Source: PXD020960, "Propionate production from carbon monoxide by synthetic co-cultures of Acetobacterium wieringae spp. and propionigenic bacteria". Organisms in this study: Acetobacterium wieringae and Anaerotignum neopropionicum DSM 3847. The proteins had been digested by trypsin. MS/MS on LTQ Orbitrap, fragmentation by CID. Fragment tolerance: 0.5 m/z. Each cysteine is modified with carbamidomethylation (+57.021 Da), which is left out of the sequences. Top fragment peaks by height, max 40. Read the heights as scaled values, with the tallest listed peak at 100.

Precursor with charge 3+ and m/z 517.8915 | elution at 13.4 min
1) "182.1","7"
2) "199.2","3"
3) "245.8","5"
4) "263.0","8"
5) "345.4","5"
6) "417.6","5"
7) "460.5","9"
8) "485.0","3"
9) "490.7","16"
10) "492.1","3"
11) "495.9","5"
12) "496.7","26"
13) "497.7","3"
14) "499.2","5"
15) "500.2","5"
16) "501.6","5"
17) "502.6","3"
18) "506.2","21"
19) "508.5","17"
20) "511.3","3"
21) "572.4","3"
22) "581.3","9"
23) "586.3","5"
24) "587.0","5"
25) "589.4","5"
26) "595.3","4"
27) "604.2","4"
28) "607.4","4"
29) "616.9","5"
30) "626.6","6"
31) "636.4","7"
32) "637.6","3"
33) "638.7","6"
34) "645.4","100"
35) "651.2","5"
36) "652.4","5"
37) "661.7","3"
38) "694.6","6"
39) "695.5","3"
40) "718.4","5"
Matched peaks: 345.4 = y3+ +GIR | 460.5 = y4+ +D | 589.4 = y5+ +E | 718.4 = y6+ +E | 581.3 = y10++ | 616.9 = y11++ +A | 645.4 = y12++ +G | 263.0 = b2+ +DM(ox)
Peptide: DM(ox)GAEKADEEDGIR (confidence 99%)
Chemical formula: C60H98N18O28S
Theoretical neutral mass: 1550.6519 Da
Precursor mass error: +0.5 ppm
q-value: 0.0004
Observed mass: 1550.653 Da